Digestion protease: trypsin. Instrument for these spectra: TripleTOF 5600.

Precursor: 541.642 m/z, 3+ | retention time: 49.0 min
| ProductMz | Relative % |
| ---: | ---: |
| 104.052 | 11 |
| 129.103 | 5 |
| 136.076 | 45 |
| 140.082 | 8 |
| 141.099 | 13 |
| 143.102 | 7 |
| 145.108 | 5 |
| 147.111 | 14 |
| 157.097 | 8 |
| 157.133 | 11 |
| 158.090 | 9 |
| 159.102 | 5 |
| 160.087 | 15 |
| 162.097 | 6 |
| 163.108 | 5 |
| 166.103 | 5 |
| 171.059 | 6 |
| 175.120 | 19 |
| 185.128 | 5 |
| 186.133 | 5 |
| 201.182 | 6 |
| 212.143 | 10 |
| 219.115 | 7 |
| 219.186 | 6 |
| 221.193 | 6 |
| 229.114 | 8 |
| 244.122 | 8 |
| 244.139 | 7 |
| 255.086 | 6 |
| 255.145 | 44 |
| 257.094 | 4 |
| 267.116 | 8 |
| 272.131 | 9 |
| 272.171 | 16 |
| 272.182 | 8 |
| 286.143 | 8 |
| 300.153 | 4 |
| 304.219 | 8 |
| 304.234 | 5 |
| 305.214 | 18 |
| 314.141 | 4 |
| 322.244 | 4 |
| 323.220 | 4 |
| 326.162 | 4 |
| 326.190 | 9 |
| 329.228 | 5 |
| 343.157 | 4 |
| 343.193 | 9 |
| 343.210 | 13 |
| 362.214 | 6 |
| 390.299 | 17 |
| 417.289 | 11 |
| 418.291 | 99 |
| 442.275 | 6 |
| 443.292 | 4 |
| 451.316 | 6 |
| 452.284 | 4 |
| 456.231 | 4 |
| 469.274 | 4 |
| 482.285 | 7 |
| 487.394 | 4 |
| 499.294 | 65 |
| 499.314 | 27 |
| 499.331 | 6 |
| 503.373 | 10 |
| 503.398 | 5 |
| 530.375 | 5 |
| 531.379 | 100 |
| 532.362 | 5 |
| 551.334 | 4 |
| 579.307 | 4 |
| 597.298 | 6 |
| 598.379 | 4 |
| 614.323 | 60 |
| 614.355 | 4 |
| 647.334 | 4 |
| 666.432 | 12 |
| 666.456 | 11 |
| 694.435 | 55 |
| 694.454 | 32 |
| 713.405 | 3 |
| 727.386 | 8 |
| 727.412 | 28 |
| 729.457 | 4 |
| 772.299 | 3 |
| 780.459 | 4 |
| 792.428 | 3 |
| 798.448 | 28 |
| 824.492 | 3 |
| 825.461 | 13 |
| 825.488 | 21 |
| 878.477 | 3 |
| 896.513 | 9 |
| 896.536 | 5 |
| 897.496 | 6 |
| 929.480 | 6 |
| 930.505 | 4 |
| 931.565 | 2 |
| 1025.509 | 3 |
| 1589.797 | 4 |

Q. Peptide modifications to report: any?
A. Yes, it is modified: an iTRAQ 8-plex tag on the N-terminus.

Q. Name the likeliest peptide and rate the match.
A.
- [iTRAQ8plex]-LLYMAIDGVAPR (99%)

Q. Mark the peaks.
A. [(175.120, "y1"), (272.171, "y2"), (343.210, "y3"), (442.275, "y4"), (499.294, "y5"), (614.323, "y6"), (727.412, "y7"), (798.448, "y8"), (929.480, "y9"), (418.291, "b1"), (531.379, "b2"), (694.435, "b3"), (825.488, "b4"), (896.513, "b5"), (158.090, "y1-NH3"), (255.145, "y2-NH3"), (597.298, "y6-NH3"), (390.299, "a1"), (666.456, "a3"), (129.103, "int. GV-CO"), (157.097, "int. GV"), (157.133, "int. AI-CO"), (185.128, "int. AI"), (300.153, "int. AID"), (104.052, "imm M"), (136.076, "imm Y"), (305.214, "whole tag")]

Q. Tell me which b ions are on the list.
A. b1, b2, b3, b4 and b5.

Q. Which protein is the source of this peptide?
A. 5'-3' exoribonuclease 2 (Xrn2, Q9DBR1), residues 97 to 108.

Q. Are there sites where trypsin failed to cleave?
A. No.